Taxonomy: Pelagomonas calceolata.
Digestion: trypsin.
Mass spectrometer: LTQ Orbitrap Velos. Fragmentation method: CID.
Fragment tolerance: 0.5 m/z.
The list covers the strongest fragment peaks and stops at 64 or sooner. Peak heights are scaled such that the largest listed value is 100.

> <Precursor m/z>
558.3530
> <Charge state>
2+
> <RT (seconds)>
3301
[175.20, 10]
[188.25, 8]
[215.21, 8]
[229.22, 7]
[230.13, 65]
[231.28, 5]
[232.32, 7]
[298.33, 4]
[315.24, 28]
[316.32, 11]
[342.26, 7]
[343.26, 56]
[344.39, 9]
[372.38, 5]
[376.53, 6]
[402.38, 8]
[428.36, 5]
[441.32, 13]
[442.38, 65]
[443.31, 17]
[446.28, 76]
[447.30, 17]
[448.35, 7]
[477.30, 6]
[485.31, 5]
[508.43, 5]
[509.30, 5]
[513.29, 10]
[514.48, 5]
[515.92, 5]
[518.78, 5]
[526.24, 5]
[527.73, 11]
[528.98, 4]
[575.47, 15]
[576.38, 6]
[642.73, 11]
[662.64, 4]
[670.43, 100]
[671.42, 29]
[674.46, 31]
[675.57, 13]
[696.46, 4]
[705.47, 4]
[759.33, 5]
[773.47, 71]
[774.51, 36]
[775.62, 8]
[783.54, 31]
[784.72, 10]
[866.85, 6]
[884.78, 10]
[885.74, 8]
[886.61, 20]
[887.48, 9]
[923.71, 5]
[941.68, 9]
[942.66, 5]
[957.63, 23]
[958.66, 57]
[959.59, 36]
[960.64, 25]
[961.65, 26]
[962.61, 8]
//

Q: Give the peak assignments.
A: 175.20 y1 | 446.28 y4 | 575.47 y5 | 674.46 y6 | 773.47 y7 | 343.26 b1 | 442.38 b2 | 670.43 b4 | 783.54 b5 | 941.68 b7 | 428.36 y4-H2O | 923.71 b7-H2O | 315.24 a1 | 513.29 a3 | 443.31 b2 M+1 | 447.30 y4 M+1 | 576.38 y5 M+1 | 671.42 b4 M+1 | 675.57 y6 M+1 | 774.51 y7 M+1 | 784.72 b5 M+1 | 942.66 b7 M+1

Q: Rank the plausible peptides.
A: (+229.16)-IVVELTGR (99%)

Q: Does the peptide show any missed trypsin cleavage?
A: No missed cleavages.

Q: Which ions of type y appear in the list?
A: y1, y4, y5, y6 and y7.

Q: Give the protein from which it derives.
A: 40S ribosomal protein S15a (PECAL_1P27530, A0A8J2SET8), residues 61 to 68.